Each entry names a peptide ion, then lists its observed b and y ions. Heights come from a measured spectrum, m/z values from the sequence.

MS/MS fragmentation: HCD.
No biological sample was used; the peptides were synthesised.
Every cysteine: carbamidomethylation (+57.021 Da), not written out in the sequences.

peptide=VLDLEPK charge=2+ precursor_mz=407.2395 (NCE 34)
- 147.113  51 "y1"
- 213.160  6 "b2"
- 244.166  100 "y2"
- 328.187  3 "b3"
- 486.292  7 "y4"
- 601.319  20 "y5"
- 714.403  12 "y6"

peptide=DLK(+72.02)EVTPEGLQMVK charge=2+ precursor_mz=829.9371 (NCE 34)
- 147.113  24 "y1"
- 229.118  14 "b2"
- 246.181  7 "y2"
- 377.222  12 "y3"
- 429.234  100 "b3"
- 505.280  15 "y4"
- 558.277  26 "b4"
- 618.364  4 "y5"
- 675.386  18 "y6"
- 758.393  7 "b6"
- 804.428  6 "y7"
- 901.481  90 "y8"
- 1002.529  58 "y9"
- 1101.597  33 "y10"
- 1230.640  35 "y11"

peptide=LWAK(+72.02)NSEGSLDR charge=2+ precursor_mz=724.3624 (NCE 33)
- 175.119  17 "y1"
- 290.146  3 "y2"
- 300.171  33 "b2"
- 371.208  6 "b3"
- 403.230  3 "y3"
- 490.262  3 "y4"
- 539.262  3 "y9^2"
- 547.283  19 "y5"
- 571.324  2 "b4"
- 667.820  2 "y11^2"
- 676.326  10 "y6"
- 685.367  1 "b5"
- 763.358  23 "y7"
- 877.401  54 "y8"
- 1077.517  40 "y9"
- 1148.554  100 "y10"
- 1334.634  4 "y11"

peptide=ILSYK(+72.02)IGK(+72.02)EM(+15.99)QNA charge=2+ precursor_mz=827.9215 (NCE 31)
- 204.098  27 "y2"
- 227.175  100 "b2"
- 314.207  74 "b3"
- 332.156  25 "y3"
- 424.250  2 "b7^2"
- 477.271  38 "b4"
- 479.192  30 "y4"
- 608.234  7 "y5"
- 662.347  7 "b10^2"
- 677.387  74 "b5"
- 726.376  2 "b11^2"
- 783.398  1 "b12^2"
- 790.471  18 "b6"
- 808.351  4 "y6"
- 847.492  6 "b7"
- 865.372  14 "y7"
- 978.456  17 "y8"
- 1047.609  4 "b8"
- 1176.651  8 "b9"
- 1178.572  2 "y9"
- 1451.745  2 "b11"

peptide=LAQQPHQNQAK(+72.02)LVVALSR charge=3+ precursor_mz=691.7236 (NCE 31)
- 175.119  88 "y1"
- 185.128  42 "b2"
- 262.151  20 "y2"
- 313.187  29 "b3"
- 338.182  2 "b6^2"
- 375.235  20 "y3"
- 441.246  32 "b4"
- 459.233  21 "b8^2"
- 479.308  3 "y8^2"
- 523.262  17 "b9^2"
- 538.298  5 "b5"
- 545.341  67 "y5"
- 558.781  2 "b10^2"
- 578.856  5 "y10^2"
- 644.409  57 "y6"
- 658.839  14 "b11^2"
- 757.493  100 "y7"
- 768.436  16 "y13^2"
- 803.416  11 "b7"
- 814.449  4 "b14^2"
- 816.963  41 "y14^2"
- 880.992  8 "y15^2"
- 917.459  6 "b8"
- 945.021  15 "y16^2"
- 957.609  76 "y8"
- 980.540  5 "y17^2"
- 1028.646  27 "y9"
- 1116.554  12 "b10"
- 1156.705  3 "y10"
- 1270.748  4 "y11"
- 1316.671  12 "b11"
- 1398.806  9 "y12"
- 1535.865  4 "y13"
- 1632.918  4 "y14"

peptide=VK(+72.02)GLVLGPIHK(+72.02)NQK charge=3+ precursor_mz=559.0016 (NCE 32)
- 147.113  33 "y1"
- 195.111  5 "y3^2"
- 275.171  12 "y2"
- 300.192  41 "b2"
- 357.213  28 "b3"
- 363.698  6 "y5^2"
- 370.239  2 "b7^2"
- 389.214  58 "y3"
- 468.767  27 "y7^2"
- 470.297  30 "b4"
- 497.277  74 "y8^2"
- 553.819  66 "y9^2"
- 569.366  11 "b5"
- 589.330  38 "y4"
- 603.354  36 "y10^2"
- 659.896  9 "y11^2"
- 682.450  2 "b6"
- 688.406  78 "y12^2"
- 726.389  28 "y5"
- 739.471  5 "b7"
- 788.464  63 "y13^2"
- 839.473  11 "y6"
- 936.526  52 "y7"
- 993.548  100 "y8"
- 1106.632  32 "y9"
- 1205.700  8 "y10"

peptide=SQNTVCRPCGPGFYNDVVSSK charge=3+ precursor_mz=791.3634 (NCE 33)
- 147.113  36 "y1"
- 216.098  100 "b2"
- 234.145  37 "y2"
- 321.177  73 "y3"
- 330.141  11 "b3"
- 420.245  35 "y4"
- 431.188  8 "b4"
- 519.314  20 "y5"
- 530.257  5 "b5"
- 606.798  7 "y11^2"
- 634.341  11 "y6"
- 657.788  5 "b12^2"
- 715.324  12 "y13^2"
- 748.384  21 "y7"
- 841.901  13 "y15^2"
- 846.389  10 "b7"
- 911.447  16 "y8"
- 921.917  65 "y16^2"
- 971.451  56 "y17^2"
- 1021.975  45 "y18^2"
- 1069.973  16 "b19^2"
- 1078.996  70 "y19^2"
- 1115.537  13 "y10"
- 1160.494  6 "b10"
- 1212.589  9 "y11"
- 1269.611  6 "y12"
- 1526.694  11 "y14"

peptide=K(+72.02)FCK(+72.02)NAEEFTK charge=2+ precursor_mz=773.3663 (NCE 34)
- 147.113  27 "y1"
- 248.160  26 "y2"
- 348.192  39 "b2"
- 395.229  25 "y3"
- 524.271  25 "y4"
- 653.314  21 "y5"
- 724.351  18 "y6"
- 838.394  47 "y7"
- 1038.510  100 "y8"

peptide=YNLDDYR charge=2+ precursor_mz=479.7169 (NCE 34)
- 175.119  19 "y1"
- 278.114  20 "b2"
- 338.182  100 "y2"
- 453.209  22 "y3"
- 568.236  22 "y4"
- 681.320  38 "y5"
- 795.363  31 "y6"

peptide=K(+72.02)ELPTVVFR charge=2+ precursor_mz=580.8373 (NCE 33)
- 175.119  7 "y1"
- 322.187  5 "y2"
- 330.166  42 "b2"
- 359.716  7 "y6^2"
- 416.258  2 "y7^2"
- 421.256  6 "y3"
- 443.250  22 "b3"
- 520.324  5 "y4"
- 621.372  7 "y5"
- 718.425  100 "y6"
- 831.509  47 "y7"
- 960.551  16 "y8"

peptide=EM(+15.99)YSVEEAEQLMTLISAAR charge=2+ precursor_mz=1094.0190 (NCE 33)
- 175.119  28 "y1"
- 246.156  7 "y2"
- 277.085  58 "b2"
- 317.193  11 "y3"
- 404.225  51 "y4"
- 440.149  15 "b3"
- 517.309  24 "y5"
- 527.181  5 "b4"
- 626.249  3 "b5"
- 630.393  20 "y6"
- 731.441  41 "y7"
- 862.482  54 "y8"
- 975.566  48 "y9"
- 1103.624  50 "y10"
- 1232.667  65 "y11"
- 1303.704  82 "y12"
- 1325.557  3 "b11"
- 1432.746  51 "y13"
- 1561.789  100 "y14"
- 1660.857  26 "y15"
- 1747.890  17 "y16"
- 1910.953  11 "y17"